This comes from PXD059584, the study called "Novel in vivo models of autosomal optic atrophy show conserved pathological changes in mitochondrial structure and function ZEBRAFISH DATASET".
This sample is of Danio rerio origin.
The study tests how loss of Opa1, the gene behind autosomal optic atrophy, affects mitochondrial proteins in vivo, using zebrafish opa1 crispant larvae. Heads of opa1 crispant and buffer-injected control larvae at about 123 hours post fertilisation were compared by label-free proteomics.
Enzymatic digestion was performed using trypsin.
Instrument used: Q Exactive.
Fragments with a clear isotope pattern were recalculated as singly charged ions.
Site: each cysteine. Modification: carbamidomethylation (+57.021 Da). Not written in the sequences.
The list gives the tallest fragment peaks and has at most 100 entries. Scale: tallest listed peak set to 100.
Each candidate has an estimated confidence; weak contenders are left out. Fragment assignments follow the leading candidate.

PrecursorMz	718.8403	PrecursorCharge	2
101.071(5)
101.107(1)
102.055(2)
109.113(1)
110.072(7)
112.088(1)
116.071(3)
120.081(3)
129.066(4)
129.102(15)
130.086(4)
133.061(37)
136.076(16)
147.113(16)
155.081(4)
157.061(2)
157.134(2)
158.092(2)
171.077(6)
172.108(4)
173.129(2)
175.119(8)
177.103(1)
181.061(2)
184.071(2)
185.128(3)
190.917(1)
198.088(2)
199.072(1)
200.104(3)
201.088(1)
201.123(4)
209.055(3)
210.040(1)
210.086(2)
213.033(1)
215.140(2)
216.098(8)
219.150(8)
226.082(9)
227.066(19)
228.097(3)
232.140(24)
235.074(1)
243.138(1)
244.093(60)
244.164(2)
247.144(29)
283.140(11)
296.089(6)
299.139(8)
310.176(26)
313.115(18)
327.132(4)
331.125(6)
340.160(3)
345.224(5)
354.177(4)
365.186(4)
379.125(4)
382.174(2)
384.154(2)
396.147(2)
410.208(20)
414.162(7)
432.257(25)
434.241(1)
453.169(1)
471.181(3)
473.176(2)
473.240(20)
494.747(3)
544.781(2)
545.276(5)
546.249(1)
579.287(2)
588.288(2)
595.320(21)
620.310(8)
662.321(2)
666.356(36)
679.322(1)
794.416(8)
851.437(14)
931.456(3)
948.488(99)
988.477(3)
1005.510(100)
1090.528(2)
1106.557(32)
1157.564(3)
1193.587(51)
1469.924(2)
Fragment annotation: {"175.119": "y1 +R", "232.140": "y2 +G", "345.224": "y3 +I", "432.257": "y4 +S", "595.320": "y5 +Y", "666.356": "y6 +A", "794.416": "y7 +Q", "851.437": "y8 +G", "948.488": "y9 +P", "1005.510": "y10 +G", "1106.557": "y11 +T", "1193.587": "y12 +S", "244.093": "b2 +DQ", "331.125": "b3 +S", "158.092": "y1-NH3", "931.456": "y9-NH3", "988.477": "y10-NH3", "494.747": "y10-NH3 2+", "544.781": "y11-H2O 2+", "588.288": "y12-H2O 2+", "226.082": "b2-H2O", "227.066": "b2-NH3", "313.115": "b3-H2O", "414.162": "b4-H2O", "471.181": "b5-H2O", "216.098": "a2", "155.081": "GP internal", "172.108": "QA-CO internal", "173.129": "SI-CO internal", "200.104": "QA internal", "201.123": "SI internal", "283.140": "PGQ internal", "340.160": "GPGQ internal", "354.177": "PGQA internal", "101.071": "imm. Q", "112.088": "imm. R-NH3", "136.076": "imm. Y"}
Potential peptides:
* DQSTGPGQAYSIGR 0.99
Molecular formula: C59H93N19O23
Precursor mass error: -2.2 ppm
Backbone bonds with an ion: 12 of 13
Protein match: Macrophage-capping protein (scinla, A0JMJ1)
Protein positions: 344-357
Neutral mass: 1435.666 Da